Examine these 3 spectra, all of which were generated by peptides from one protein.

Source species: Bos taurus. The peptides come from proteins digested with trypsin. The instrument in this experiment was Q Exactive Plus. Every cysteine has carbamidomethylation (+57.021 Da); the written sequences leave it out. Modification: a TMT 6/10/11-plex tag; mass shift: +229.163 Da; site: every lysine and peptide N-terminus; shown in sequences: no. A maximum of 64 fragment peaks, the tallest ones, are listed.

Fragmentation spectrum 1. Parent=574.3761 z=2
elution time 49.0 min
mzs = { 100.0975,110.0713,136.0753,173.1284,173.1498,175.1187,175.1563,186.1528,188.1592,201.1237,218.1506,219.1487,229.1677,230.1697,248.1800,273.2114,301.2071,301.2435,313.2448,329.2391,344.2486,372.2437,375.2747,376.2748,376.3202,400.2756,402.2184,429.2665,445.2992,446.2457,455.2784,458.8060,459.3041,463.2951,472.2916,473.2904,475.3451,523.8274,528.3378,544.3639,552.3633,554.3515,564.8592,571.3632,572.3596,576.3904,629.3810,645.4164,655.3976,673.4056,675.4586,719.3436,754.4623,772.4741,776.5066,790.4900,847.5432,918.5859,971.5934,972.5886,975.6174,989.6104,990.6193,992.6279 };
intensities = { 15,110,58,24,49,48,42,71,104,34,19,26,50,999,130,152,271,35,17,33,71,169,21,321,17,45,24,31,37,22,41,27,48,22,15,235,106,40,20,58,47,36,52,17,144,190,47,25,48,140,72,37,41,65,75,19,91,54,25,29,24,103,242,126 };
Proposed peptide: AATVTVK
Est. probability: 0.99
What each peak is: int TV-CO (173.1284) | int TV (201.1237) | tag ion (230.1697) | a1 (273.2114) | b1 (301.2071) | a2 (344.2486) | b2 (372.2437) | y1 (376.2748) | a3 (445.2992) | b3-H2O (455.2784) | b3 (473.2904) | y2 (475.3451) | a4 (544.3639) | b4-H2O (554.3515) | b4 (572.3596) | y3 (576.3904) | a5 (645.4164) | b5-H2O (655.3976) | b5 (673.4056) | y4 (675.4586) | b6-H2O (754.4623) | b6 (772.4741) | y5 (776.5066) | y6 (847.5432)

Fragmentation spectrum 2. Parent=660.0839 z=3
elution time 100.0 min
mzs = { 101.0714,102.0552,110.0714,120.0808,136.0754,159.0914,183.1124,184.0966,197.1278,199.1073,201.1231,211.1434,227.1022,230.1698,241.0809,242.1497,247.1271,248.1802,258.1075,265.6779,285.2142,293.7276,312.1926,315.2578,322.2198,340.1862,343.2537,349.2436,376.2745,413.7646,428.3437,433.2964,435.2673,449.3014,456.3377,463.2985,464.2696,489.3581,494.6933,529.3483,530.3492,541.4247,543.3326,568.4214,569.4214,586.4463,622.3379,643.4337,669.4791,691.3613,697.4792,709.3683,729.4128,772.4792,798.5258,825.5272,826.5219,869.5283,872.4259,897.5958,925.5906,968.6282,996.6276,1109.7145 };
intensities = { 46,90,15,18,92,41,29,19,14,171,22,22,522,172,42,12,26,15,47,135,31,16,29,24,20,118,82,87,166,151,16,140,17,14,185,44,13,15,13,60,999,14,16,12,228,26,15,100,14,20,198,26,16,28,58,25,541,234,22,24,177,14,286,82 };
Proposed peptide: LLLQEVALPEIPGK
Est. probability: 0.99
What each peak is: imm. Q (101.0714) | imm. E (102.0552) | int PE-CO (199.1073) | int LP (211.1434) | int PE (227.1022) | tag ion (230.1698) | int LQ (242.1497) | int QE (258.1075) | y3++ (265.6779) | a1 (315.2578) | y4++ (322.2198) | int LPE (340.1862) | b1 (343.2537) | y1 (376.2745) | a2 (428.3437) | y2 (433.2964) | y6++ (435.2673) | b2 (456.3377) | y3 (530.3492) | a3 (541.4247) | b3 (569.4214) | y4 (643.4337) | b4 (697.4792) | y5 (772.4792) | a5 (798.5258) | b5 (826.5219) | y6 (869.5283) | a6 (897.5958) | b6 (925.5906) | a7 (968.6282) | b7 (996.6276) | b8 (1109.7145)

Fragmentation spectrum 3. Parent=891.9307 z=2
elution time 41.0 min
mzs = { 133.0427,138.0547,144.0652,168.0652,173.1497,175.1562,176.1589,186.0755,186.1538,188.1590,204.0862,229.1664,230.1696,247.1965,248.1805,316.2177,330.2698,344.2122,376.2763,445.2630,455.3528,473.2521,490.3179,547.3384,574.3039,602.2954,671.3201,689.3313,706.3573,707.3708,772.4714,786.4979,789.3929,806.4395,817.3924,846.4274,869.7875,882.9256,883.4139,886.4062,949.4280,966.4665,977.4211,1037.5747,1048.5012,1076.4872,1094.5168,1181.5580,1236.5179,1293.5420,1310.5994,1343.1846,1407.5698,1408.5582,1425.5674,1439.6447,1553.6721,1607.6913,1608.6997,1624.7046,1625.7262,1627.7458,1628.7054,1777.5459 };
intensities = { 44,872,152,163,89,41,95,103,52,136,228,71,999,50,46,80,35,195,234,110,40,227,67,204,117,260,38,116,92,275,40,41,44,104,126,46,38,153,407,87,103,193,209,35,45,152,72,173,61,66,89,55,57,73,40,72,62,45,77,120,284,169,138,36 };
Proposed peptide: NEESQCVCGNK
Est. probability: 0.99
What each peak is: imm. C(cam) (133.0427) | tag ion (230.1696) | a1 (316.2177) | b1 (344.2122) | y1 (376.2763) | a2 (445.2630) | b2 (473.2521) | y2 (490.3179) | y3 (547.3384) | a3 (574.3039) | b3 (602.2954) | b4-H2O (671.3201) | b4 (689.3313) | y4 (707.3708) | a5 (789.3929) | y5 (806.4395) | b5 (817.3924) | p-H2O++ (882.9256) | p-NH3++ (883.4139) | a6 (949.4280) | y6 (966.4665) | b6 (977.4211) | b7 (1076.4872) | y7 (1094.5168) | y8 (1181.5580) | b8 (1236.5179) | b9 (1293.5420) | y9 (1310.5994) | b10 (1407.5698) | y10 (1439.6447)

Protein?
Pregnancy zone protein (LOC506828, F1MJK3).

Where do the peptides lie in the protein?
NEESQCVCGNK (857-867), AATVTVK (1289-1295), LLLQEVALPEIPGK (1312-1325).

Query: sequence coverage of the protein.
Sequence coverage is 2% (32 of 1491 residues).